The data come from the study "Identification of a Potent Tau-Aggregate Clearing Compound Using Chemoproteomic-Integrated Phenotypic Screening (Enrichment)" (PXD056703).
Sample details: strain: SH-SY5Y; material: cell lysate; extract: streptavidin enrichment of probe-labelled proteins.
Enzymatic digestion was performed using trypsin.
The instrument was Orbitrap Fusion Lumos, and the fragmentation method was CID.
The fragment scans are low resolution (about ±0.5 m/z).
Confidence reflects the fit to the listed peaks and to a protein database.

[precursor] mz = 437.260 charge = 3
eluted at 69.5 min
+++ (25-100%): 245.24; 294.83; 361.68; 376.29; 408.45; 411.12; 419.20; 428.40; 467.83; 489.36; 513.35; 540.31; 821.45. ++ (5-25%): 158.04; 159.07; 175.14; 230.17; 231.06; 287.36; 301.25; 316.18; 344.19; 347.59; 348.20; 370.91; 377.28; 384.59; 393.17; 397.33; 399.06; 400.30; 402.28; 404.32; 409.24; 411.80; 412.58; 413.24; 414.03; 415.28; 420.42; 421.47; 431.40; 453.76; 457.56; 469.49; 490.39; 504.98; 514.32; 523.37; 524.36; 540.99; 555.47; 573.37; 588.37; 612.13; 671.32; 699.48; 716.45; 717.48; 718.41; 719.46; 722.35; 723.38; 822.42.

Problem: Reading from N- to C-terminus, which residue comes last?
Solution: Lysine, K.

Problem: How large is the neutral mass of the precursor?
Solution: With 1.00728 as the proton mass, (m/z − 1.00728) × 3 = 1308.758 Da.

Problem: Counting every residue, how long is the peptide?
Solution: Residues: 10.

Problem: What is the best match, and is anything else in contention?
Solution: DDAAHLVVLK[TMT6plex]
Certainty: 99%

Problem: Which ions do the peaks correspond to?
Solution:
m/z 376.29: y1
m/z 489.36: y2
m/z 245.24: y2(2+)
m/z 588.37: y3
m/z 294.83: y3(2+)
m/z 469.49: y6(2+)
m/z 504.98: y7(2+)
m/z 540.31: y8(2+)
m/z 231.06: b2
m/z 722.35: b7
m/z 361.68: b7(2+)
m/z 821.45: b8
m/z 411.12: b8(2+)
m/z 467.83: b9(2+)
m/z 402.28: b8-H2O(2+)
m/z 431.40: p-H2O(3+)
m/z 377.28: y1 isotope
m/z 490.39: y2 isotope
m/z 723.38: b7 isotope
m/z 822.42: b8 isotope